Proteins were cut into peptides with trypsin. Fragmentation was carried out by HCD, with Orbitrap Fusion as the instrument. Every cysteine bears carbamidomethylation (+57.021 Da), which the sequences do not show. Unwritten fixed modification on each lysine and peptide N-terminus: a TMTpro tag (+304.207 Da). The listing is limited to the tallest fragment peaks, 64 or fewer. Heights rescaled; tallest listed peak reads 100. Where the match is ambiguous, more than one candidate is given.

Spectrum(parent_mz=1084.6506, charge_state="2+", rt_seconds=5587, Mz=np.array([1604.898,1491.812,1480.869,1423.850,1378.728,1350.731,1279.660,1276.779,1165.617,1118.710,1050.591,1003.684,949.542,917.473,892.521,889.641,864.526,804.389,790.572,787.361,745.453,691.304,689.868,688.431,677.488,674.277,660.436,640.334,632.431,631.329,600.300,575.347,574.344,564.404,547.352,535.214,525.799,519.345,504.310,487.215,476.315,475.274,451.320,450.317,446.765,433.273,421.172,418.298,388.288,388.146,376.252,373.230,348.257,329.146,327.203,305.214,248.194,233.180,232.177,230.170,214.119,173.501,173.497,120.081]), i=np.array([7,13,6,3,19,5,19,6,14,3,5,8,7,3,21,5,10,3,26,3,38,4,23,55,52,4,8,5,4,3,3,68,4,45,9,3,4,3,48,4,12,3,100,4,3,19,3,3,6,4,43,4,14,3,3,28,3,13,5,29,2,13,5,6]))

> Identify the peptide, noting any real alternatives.
AGAALGFGTDNVILIK
Est. probability: 0.99
Lower-ranked matches: none found

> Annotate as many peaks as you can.
  120.081 imm. F
  214.119 internal NV
  305.214 tag ion
  327.203 internal NVI
  329.146 internal DNV
  348.257 a1
  376.252 b1
  388.146 internal GTDN
  421.172 internal FGTD
  433.273 b2
  451.320 y1
  476.315 a3
  504.310 b3
  547.352 a4
  564.404 y2
  575.347 b4
  660.436 a5
  677.488 y3
  688.431 b5
  745.453 b6
  790.572 y4
  864.526 a7
  889.641 y5
  892.521 b7
  949.542 b8
  1003.684 y6
  1050.591 b9
  1118.710 y7
  1165.617 b10
  1276.779 y9
  1279.660 b11
  1350.731 a12
  1378.728 b12
  1423.850 y10
  1480.869 y11
  1491.812 b13
  1604.898 b14